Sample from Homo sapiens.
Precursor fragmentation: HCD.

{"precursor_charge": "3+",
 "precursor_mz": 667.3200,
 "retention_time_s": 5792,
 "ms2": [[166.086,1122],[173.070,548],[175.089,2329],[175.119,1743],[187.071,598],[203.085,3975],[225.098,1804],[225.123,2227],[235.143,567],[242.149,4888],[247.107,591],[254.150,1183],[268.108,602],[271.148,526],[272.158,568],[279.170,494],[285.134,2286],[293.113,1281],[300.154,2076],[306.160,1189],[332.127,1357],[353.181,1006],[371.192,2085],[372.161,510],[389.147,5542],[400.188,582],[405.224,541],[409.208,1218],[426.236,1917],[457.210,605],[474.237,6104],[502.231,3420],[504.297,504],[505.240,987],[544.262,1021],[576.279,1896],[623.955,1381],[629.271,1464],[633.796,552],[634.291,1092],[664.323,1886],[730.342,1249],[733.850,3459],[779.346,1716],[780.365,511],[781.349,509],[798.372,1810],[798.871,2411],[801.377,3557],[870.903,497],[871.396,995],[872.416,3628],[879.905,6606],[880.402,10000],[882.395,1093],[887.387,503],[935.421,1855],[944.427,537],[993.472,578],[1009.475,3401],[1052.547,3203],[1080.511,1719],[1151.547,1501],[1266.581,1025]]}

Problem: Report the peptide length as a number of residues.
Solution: Residue count: 17.

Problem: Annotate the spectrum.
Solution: 175.119: y1 | 306.160: y2 | 544.262: y4 | 730.342: y5 | 801.377: y6 | 872.416: y7 | 1009.475: y8 | 505.240: y8++ | 1080.511: y9 | 1151.547: y10 | 576.279: y10++ | 1266.581: y11 | 633.796: y11++ | 733.850: y13++ | 798.372: y14++ | 879.905: y15++ | 242.149: b2 | 870.903: y15-H2O++ | 871.396: y15-NH3++ | 935.421: y16-NH3++ | 225.123: b2-NH3 | 300.154: LDA internal | 371.192: LDAA internal | 798.871: y14++ M+1 | 880.402: y15++ M+1

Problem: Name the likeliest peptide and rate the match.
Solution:
  IQYESLDAAHAAWTHMR: 99%

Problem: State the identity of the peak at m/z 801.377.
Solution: Peak at m/z 801.377, assigned y6: the last 6 residues (AWTHMR), charge 1+.

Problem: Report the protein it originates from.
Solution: RNA-binding protein 15 (RBM15, Q96T37), residues 495 to 511.

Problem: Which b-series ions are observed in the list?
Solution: b2.

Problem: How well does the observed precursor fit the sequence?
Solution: theoretical_mz=667.3196; error=+0.6 ppm.